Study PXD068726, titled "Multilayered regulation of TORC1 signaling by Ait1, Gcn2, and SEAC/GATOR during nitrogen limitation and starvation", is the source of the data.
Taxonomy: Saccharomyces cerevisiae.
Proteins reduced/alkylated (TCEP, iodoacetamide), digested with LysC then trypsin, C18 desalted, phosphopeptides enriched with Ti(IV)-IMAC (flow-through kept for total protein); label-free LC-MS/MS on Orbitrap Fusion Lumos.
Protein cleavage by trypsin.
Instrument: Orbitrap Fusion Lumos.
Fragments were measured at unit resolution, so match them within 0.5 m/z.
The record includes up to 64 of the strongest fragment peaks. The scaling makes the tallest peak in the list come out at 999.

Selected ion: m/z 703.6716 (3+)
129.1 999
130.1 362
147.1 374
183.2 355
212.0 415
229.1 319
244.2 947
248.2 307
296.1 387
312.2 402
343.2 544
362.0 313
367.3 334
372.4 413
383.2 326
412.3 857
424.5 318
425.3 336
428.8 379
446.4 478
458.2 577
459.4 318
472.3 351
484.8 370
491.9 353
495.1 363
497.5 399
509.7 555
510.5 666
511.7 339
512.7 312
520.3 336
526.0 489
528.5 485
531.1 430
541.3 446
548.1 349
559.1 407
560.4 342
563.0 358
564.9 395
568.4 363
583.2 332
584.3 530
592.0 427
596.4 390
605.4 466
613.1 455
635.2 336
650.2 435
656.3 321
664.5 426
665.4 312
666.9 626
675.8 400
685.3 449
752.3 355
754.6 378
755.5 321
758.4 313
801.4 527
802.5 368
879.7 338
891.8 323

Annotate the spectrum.
* 129.1 = a1 or y1-H2O
* 147.1 = y1
* 248.2 = y2
* 343.2 = b2
* 458.2 = y4
* 675.8 = b10++

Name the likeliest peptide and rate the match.
RWS[Phospho]PFHENESVTTPITK
Conf.: 99%

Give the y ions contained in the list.
y1, y2 and y4.

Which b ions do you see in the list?
b2 and b10.

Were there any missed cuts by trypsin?
1, namely after R1.

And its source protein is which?
Mitosis inhibitor protein kinase SWE1 (SWE1, P32944), residues 109 to 125.